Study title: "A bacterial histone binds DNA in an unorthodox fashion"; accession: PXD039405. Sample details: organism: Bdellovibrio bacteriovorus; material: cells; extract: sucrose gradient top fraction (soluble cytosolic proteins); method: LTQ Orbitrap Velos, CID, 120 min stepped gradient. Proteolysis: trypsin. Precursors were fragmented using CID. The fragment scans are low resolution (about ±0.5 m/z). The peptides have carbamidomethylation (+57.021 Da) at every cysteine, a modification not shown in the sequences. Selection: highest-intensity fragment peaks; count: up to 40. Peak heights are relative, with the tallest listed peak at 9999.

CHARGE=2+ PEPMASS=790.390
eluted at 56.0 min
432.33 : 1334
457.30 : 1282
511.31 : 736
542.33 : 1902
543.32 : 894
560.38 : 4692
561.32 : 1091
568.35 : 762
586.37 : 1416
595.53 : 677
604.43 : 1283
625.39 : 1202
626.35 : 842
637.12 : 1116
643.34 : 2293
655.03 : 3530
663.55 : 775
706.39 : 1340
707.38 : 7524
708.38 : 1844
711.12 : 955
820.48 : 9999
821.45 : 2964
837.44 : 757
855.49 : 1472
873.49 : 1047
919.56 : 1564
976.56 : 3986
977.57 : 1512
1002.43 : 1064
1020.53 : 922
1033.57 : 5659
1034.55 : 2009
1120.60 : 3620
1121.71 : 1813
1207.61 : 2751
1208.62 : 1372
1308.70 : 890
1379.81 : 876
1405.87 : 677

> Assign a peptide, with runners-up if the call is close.
- TVATSSGGVLM[+15.9949]QQER (confidence 0.99)

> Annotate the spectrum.
mz,ion
820.48,y6
707.38,y5
1033.57,y9
560.38,y4
976.56,y8
1120.60,y10
655.03,y12^2+
821.45,y6 13C
1207.61,y11
643.34,b8-H2O
1034.55,y9 13C
542.33,y4-H2O
708.38,y5 13C
1121.71,y10 13C
919.56,y7
977.57,y8 13C
855.49,b10-H2O
586.37,b7-H2O
1208.62,y11 13C
432.33,y3
604.43,b7 or y11^2+
561.32,y4 13C
873.49,b10
1020.53,b11
1308.70,y12
1379.81,y13
1405.87,b14
595.53,y11-H2O^2+

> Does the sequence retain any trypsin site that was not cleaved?
None present.

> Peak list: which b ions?
b10, b11 and b14.